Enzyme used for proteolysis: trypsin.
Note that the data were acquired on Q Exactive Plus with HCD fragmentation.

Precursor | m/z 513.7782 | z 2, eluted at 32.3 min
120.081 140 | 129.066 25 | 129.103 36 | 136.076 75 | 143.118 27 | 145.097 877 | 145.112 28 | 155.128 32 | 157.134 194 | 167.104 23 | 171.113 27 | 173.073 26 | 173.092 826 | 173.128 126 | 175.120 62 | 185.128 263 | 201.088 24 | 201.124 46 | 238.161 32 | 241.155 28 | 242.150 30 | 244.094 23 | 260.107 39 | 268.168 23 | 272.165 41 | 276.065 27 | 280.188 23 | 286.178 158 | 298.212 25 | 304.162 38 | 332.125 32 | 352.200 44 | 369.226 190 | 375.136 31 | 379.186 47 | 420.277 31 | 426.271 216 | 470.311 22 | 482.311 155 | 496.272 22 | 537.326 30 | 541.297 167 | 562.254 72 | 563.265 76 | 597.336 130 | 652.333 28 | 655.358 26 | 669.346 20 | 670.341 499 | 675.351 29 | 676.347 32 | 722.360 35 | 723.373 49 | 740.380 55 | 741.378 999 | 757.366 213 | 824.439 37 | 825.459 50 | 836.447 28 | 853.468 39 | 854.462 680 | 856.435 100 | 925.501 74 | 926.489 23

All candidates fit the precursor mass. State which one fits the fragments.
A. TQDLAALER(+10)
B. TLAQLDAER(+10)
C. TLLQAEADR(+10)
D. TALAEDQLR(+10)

The peptide is TALAEDQLR(+10) (D). Count of matched b and y ions: 2 for A, 4 for B, 2 for C and 10 for D.

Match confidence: very high
Peaks accounted for: a2 (145.097), b2 (173.092), y1 (185.128), int AE (201.088), int QL (242.150), int DQ (244.094), b3-H2O (268.168), b3 (286.178), y2 (298.212), y3 (426.271), y4 (541.297), y5-H2O (652.333), y5 (670.341), y6-H2O (723.373), y6 (741.378), y7-H2O (836.447), y7 (854.462), y8 (925.501)